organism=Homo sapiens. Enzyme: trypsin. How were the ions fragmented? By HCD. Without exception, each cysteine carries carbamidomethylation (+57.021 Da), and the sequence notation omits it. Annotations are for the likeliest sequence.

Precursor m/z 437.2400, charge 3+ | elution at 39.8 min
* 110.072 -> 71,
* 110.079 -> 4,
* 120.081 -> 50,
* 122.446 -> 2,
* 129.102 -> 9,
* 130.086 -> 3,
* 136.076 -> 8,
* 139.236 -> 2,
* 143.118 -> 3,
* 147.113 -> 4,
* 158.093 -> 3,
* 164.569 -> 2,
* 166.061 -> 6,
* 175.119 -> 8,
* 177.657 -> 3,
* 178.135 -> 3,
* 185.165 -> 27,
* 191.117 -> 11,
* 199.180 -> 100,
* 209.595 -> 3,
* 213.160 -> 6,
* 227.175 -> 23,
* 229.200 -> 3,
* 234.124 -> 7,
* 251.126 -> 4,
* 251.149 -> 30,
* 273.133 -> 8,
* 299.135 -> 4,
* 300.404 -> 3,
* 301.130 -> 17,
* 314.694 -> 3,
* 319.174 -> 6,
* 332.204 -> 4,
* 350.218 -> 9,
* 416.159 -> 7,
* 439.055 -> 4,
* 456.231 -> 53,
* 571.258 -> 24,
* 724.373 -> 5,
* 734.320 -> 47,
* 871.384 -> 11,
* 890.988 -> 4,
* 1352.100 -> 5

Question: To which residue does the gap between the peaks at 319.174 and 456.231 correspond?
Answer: Gap of 137.057 observed, consistent with residue mass 137.059 for histidine (H).

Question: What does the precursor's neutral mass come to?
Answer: M = (m/z − 1.00728) × 3 = 1308.698 Da.

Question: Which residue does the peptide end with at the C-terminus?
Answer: Arginine [R].

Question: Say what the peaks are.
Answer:
  175.119 y1 +R
  319.174 y3 +SG
  456.231 y4 +H
  571.258 y5 +N[Deamidated]
  734.320 y6 +Y
  871.384 y7 +H
  227.175 b2 +LI
  158.093 y1-NH3
  199.180 a2
  185.165 int. IV-CO
  213.160 int. IV
  251.149 int. LH
  273.133 int. HY-CO
  301.130 int. HY
  350.218 int. VLH
  416.159 int. HYN[Deamidated]
  110.072 imm. H
  136.076 imm. Y

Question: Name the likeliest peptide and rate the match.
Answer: {"LIVLHYN[Deamidated]HSGR": "99%"}